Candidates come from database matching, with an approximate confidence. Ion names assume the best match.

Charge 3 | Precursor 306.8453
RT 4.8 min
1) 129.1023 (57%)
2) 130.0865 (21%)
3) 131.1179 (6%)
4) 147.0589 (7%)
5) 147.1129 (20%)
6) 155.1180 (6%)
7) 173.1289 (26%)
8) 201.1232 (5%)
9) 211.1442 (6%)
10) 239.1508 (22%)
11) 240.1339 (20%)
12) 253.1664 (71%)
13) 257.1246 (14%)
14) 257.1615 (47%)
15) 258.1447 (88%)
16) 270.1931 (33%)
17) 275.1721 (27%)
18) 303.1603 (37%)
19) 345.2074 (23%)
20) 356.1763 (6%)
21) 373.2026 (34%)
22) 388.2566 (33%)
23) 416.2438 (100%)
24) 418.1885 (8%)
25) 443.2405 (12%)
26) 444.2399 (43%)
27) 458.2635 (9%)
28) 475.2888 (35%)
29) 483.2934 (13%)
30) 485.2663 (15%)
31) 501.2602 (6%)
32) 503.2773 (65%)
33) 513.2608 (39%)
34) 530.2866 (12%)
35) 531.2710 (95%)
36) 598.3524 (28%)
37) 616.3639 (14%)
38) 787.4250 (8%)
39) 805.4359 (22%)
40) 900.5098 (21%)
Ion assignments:
- y1 +K, 147.1129
- y2 +Q, 275.1721
- y3 +I, 388.2566
- y4 +S, 475.2888
- y7 +RCA, 805.4359
- b2 +LR, 270.1931
- b3 +C, 373.2026
- b4 +A, 444.2399
- b5 +S, 531.2710
- y1-H2O, 129.1023
- y1-NH3, 130.0865
- y2-H2O, 257.1615
- y2-NH3, 258.1447
- y4-NH3, 458.2635
- y7-H2O, 787.4250
- b2-NH3, 253.1664
- b3-NH3, 356.1763
- b5-H2O, 513.2608
- a3, 345.2074
- a4, 416.2438
- a5, 503.2773
- int(SI-CO), 173.1289
- int(SI), 201.1232
- int(RCAS), 418.1885
Candidate peptides: {"LRCASIQK": 0.99}
Modified residues: none | Molecular formula: C38H71N13O11S | Calculated mass: 917.5117 Da | Precursor mass error: +2.6 ppm | Share of listed intensity explained: 79% | Cleavages seen: 7 of 7 | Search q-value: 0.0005 | Source protein: Albumin (ALB, P02769) | Location: 221-228 | Neutral mass: 917.514 Da | Order not shown by the fragments: none

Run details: Experimental condition: strain: Vero; material: cell culture supernatant; extract: SP3 bead-based trypsin digest. The proteins had been digested by trypsin. Instrument used: Q Exactive.